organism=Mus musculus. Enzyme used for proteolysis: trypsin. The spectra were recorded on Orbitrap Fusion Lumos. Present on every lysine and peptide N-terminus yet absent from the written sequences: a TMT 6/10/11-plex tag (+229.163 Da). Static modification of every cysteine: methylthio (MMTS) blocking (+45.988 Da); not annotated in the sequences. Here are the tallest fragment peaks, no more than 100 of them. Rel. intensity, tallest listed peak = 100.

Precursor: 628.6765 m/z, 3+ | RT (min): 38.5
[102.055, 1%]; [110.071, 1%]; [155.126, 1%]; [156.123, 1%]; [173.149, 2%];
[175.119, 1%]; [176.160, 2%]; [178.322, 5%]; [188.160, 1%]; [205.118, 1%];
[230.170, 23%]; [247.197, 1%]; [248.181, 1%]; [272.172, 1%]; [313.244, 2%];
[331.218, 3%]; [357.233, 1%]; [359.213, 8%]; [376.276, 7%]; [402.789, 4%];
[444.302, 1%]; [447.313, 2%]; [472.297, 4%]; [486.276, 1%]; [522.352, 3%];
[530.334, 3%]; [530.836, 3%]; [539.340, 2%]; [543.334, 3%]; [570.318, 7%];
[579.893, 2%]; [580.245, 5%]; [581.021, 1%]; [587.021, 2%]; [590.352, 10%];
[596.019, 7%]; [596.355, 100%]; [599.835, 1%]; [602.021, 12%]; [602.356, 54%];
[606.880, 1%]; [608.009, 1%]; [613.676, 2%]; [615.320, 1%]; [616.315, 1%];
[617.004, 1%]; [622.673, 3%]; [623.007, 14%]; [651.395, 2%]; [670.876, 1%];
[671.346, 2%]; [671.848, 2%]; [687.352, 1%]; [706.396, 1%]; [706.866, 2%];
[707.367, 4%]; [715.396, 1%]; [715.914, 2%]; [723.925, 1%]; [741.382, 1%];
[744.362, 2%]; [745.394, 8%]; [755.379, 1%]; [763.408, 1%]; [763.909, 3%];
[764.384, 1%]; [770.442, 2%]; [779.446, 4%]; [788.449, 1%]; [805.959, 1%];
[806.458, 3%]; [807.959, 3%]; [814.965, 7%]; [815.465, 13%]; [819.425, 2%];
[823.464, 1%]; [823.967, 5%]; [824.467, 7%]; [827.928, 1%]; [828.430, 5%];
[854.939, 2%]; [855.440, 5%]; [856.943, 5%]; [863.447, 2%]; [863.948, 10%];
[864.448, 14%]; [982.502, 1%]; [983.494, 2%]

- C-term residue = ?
  The residue is lysine (K).

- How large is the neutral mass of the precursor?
  The m/z less the proton mass (1.00728), all multiplied by 3, is 1883.008 Da.

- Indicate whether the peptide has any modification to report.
  Yes - phosphorylation on Y6.

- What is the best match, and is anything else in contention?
  EIASDY(+79.97)KYK
Estimated confidence: fairly high

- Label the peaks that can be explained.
  102.06 immonium E, 230.17 whole tag, 331.22 a1, 359.21 b1, 376.28 y1, 444.30 a2, 472.30 b2, 539.34 y2, 543.33 b3, 570.32 y4++, 596.02 parent-H3PO4+++, 622.67 parent-H2O+++, 671.35 y6++, 671.85 y6++ 13C, 706.87 y7++, 745.39 b5, 763.41 y8++

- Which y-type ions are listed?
  y1, y2, y4, y6, y7 and y8.

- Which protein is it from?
  Nebulin (Neb, A0A571BF58), residues 3754 to 3762.

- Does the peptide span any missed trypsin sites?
  1, C-terminal to K7.

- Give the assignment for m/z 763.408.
  The signal at m/z 763.408 corresponds to y8++, namely the last 8 residues (IASDYKYK), charge 2+.